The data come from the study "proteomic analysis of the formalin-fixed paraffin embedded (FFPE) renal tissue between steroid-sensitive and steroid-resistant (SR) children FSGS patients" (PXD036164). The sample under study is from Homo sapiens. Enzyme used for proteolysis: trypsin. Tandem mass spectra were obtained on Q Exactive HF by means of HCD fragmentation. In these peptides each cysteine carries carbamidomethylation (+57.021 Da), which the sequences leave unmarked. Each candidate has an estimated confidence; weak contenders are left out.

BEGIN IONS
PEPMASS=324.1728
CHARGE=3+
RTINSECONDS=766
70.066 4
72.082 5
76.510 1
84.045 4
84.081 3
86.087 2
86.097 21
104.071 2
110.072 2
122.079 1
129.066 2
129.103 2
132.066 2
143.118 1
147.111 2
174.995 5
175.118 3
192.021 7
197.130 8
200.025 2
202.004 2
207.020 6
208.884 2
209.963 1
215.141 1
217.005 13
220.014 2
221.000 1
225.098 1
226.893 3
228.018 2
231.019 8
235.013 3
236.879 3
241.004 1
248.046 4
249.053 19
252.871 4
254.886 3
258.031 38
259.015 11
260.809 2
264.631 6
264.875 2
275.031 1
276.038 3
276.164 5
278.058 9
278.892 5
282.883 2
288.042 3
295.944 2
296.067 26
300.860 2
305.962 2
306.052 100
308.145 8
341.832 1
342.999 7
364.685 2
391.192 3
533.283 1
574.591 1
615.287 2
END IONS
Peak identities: 84.045 E-H2O immonium; 86.097 L/I immonium; 110.072 H immonium; 175.118 y1; 215.141 a2; 264.631 y4++; 276.164 y2; 308.145 y5++; 364.685 y6++; 391.192 y3; 615.287 y5
Possible peptides:
- EIISHDTR (prob. 90%)
Theoretical neutral mass: 969.4880 Da | Share of listed intensity explained: 14% | Protein's organism: Homo sapiens | Measured neutral mass: 969.497 Da | Residues the ladder does not order: E1-I2